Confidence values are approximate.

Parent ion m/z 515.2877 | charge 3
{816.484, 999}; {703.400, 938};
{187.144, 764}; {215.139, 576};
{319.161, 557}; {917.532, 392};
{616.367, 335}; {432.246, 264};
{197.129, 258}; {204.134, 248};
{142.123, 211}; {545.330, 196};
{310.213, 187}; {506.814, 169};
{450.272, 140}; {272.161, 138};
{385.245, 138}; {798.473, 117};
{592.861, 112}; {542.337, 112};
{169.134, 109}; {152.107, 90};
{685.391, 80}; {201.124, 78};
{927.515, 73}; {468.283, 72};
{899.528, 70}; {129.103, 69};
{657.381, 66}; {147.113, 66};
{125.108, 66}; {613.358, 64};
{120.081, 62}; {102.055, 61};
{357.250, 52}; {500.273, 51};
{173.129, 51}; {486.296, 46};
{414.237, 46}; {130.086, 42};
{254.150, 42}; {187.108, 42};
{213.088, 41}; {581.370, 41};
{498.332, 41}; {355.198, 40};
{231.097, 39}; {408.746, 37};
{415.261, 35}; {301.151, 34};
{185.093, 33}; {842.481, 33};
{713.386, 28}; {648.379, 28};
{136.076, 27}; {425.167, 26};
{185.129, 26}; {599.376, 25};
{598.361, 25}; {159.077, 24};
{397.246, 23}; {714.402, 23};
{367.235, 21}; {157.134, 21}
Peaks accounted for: a1 102.055, b2-H2O 213.088, b2 231.097, y8²⁺ 450.272, y9²⁺ 506.814, y10²⁺ 542.337, y11²⁺ 592.861, y12-H2O²⁺ 648.379, y12²⁺ 657.381, y8 899.528
Leading candidate: ETETALAALEARLR (prob. 90%)
PTMs: none; Monoisotopic mass: 1542.8366 Da; Mass error: +3.0 ppm; Share of listed intensity explained: 9%; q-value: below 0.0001; Protein match: Centrosomal protein of 170 kDa protein B (Cep170b, Q80U49); Position in protein: 910-923; Organism: Mus musculus; Neutral mass: 1542.841 Da; Order not fixed by the main ion series: E1-T2, A7-R14
Another precursor seems to contribute: LTLSALLDGK (2+, m/z 515.81): y1 147.113, y2 204.134, b2 215.139, y3 319.161, y4 432.246, y5 545.330, b6 599.376, y6 616.367, y7 703.400, y8 816.484, y9 917.532

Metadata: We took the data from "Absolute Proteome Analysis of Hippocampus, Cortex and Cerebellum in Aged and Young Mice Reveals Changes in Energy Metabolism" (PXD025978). The sample analysed here came from Mus musculus. Experimental condition: strain: C57BL/10J; extract: SDS lysate, MED FASP LysC and trypsin digest. Digestion enzyme: trypsin. Instrument used: Q Exactive HF. Fragmentation used: HCD.